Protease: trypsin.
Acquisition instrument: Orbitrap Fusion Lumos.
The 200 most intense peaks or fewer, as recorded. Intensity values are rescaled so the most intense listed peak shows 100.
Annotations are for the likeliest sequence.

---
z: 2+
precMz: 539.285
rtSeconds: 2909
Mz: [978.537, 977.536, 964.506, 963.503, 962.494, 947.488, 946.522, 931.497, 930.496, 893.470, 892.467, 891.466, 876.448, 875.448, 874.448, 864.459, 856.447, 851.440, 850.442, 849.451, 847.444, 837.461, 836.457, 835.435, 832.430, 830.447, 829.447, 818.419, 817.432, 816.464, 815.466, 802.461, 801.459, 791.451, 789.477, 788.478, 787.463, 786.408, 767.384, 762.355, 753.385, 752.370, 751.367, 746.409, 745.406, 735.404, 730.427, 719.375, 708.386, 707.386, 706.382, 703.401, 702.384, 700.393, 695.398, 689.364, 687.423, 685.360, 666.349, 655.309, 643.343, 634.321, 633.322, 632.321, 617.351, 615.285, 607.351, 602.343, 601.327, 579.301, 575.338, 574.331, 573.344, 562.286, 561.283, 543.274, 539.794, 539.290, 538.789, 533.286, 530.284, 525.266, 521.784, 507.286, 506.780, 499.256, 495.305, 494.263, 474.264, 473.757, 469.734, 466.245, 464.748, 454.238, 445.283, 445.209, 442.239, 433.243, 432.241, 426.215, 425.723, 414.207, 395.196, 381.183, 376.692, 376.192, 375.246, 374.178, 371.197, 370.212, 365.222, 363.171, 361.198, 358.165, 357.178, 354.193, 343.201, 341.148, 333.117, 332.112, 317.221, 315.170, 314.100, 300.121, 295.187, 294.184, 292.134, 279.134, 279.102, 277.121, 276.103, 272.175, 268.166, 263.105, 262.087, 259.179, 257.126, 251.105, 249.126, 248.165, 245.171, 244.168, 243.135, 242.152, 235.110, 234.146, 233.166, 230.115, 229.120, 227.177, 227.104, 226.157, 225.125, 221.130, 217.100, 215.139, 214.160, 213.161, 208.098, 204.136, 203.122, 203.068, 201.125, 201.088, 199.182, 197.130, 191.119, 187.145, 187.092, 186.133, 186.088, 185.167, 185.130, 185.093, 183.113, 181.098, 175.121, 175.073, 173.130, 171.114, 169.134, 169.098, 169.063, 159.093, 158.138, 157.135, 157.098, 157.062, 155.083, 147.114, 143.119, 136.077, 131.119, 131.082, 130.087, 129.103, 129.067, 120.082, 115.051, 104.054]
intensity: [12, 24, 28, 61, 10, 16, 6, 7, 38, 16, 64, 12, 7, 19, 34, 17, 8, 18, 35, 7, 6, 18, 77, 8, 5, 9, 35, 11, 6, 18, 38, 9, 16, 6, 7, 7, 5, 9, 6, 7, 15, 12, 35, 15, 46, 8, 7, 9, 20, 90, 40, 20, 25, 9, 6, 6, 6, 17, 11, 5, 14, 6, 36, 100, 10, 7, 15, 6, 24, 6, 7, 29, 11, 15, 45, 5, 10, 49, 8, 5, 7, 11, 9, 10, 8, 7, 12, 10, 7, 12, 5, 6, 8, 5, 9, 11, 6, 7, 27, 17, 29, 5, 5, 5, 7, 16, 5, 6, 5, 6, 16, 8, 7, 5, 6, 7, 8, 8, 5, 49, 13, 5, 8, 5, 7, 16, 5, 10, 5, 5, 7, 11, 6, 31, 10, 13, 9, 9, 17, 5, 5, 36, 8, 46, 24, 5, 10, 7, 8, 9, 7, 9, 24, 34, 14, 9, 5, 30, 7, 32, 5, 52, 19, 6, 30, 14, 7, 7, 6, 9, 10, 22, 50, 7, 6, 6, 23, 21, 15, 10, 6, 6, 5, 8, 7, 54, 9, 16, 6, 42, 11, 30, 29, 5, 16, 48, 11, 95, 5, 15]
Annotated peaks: 147.114 = y1, 204.136 = y2, 317.221 = y3, 445.283 = y4, 702.384 = y6, 815.466 = y7, 930.496 = y8, 263.105 = b2, 376.192 = b3, 129.103 = y1-H2O, 130.087 = y1-NH3, 685.360 = y6-NH3, 615.285 = b5-H2O, 235.110 = a2, 530.284 = precursor-H2O++, 539.290 = precursor++, 120.082 = F immonium, 539.794 = precursor++ 13C, 816.464 = y7 13C, 931.497 = y8 13C
Candidate peptides:
  FDLQEQIGK [99%]
Mods: none
Chemical formula: C48H76N12O16
Calculated mass: 1076.5502 Da
Backbone bonds with an ion: 7 of 8
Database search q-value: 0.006
Stretches of unproven order: Q4-E5